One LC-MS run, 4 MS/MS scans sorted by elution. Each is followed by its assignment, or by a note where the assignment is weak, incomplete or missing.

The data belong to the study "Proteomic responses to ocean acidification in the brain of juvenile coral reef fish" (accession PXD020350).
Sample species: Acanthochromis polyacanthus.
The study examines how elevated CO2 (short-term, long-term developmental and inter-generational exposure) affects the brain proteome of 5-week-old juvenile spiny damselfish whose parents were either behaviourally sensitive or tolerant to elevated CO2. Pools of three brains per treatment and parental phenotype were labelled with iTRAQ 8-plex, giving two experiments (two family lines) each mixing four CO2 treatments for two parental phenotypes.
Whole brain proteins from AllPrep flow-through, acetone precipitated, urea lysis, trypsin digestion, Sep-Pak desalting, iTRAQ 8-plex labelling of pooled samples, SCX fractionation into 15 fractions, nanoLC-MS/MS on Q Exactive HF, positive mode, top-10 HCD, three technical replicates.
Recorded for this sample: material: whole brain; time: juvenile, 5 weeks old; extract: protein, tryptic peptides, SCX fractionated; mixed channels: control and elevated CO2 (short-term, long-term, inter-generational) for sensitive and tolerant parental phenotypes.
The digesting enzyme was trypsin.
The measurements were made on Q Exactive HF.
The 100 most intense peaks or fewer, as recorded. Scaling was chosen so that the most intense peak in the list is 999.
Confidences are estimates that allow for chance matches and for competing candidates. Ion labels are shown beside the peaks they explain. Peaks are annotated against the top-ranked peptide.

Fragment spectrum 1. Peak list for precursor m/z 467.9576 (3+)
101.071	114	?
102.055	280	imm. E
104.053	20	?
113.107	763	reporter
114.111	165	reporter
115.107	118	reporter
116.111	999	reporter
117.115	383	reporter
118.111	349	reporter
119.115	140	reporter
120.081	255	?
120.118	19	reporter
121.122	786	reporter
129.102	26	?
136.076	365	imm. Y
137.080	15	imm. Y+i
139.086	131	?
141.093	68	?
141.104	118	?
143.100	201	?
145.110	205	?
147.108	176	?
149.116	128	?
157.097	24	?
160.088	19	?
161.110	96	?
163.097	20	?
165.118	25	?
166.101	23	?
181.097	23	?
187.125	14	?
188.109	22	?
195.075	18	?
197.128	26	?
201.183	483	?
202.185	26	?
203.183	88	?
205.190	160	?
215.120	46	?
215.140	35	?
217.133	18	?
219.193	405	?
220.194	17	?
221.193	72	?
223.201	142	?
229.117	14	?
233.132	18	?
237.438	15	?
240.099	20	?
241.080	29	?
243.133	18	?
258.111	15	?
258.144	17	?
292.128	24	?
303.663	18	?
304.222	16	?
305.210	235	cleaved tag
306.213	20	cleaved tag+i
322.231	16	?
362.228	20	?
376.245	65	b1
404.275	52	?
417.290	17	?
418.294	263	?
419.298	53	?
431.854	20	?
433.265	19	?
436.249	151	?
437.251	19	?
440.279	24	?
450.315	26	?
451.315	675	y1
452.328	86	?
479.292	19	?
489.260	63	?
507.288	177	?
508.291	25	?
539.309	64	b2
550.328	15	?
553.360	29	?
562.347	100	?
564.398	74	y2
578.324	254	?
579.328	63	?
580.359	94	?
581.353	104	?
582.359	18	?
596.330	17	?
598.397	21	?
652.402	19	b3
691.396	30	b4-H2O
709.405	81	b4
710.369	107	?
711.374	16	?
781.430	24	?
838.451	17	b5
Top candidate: (itraq8)-AYLGELK(itraq8)
Reliability: 0.75
Close rivals: (itraq8)-IYGALEK(itraq8) (0.10)
More than one sequence is compatible with the scan.
Precursor neutral mass: 1400.851 Da

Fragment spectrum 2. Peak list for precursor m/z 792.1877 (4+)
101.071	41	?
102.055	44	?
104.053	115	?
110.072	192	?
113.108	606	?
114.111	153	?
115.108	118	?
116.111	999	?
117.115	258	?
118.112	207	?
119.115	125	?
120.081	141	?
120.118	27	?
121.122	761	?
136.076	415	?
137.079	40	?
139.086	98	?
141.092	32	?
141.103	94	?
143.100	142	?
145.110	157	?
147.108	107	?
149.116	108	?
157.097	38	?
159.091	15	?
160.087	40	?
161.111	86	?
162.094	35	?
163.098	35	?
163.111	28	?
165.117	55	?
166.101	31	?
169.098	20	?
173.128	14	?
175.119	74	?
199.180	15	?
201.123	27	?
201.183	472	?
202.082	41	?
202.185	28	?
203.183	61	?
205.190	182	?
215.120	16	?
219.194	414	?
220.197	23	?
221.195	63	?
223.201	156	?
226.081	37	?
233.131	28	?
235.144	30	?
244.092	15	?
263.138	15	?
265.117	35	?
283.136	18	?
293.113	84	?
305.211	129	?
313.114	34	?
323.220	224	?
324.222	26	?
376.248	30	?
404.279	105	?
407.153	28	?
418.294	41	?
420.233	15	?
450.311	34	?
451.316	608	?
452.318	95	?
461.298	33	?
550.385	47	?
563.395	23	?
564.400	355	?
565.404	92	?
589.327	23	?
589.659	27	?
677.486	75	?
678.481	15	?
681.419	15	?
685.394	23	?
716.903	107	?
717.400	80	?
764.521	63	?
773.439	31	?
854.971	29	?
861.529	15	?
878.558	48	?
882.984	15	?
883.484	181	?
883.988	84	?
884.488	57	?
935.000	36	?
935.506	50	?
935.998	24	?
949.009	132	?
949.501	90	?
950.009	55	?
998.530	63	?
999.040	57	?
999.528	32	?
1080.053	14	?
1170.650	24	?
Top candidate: not identified
Precursor neutral mass: 3164.722 Da

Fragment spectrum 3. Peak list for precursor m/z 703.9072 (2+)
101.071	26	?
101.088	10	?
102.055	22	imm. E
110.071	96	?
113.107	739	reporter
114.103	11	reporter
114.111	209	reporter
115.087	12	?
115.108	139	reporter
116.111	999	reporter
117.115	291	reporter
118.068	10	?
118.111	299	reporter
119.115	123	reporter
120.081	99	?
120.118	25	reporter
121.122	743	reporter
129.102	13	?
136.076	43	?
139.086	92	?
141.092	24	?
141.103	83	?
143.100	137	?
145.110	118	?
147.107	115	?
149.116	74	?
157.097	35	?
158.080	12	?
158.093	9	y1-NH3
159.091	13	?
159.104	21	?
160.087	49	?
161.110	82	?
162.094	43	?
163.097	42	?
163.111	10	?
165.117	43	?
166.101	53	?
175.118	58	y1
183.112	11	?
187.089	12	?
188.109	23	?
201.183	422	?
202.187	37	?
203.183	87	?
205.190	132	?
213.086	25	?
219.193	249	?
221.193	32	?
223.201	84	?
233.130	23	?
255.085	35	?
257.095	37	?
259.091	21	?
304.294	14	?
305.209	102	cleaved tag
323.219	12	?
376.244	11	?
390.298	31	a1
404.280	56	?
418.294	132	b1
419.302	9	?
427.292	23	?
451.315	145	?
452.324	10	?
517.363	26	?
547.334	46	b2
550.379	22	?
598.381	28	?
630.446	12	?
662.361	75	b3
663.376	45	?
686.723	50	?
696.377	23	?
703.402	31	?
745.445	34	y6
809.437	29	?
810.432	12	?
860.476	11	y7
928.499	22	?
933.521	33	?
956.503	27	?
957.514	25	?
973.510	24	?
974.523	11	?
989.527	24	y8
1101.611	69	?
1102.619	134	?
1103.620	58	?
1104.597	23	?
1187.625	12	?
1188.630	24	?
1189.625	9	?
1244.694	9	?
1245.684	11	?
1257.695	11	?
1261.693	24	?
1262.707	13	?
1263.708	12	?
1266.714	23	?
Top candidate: (itraq8)-LEDMGLLRR
Reliability: 0.30
Precursor neutral mass: 1405.800 Da

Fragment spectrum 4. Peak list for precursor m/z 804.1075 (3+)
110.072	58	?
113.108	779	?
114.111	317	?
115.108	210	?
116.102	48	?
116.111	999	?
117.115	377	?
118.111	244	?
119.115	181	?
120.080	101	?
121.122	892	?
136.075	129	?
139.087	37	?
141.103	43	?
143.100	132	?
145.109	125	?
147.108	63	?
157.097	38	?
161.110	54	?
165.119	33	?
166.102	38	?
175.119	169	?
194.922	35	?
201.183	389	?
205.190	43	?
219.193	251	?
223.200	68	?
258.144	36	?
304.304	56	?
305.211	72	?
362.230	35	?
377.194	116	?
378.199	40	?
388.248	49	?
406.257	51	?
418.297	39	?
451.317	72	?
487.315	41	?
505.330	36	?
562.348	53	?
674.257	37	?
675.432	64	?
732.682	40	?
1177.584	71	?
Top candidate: no peptide assigned
Precursor neutral mass: 2409.301 Da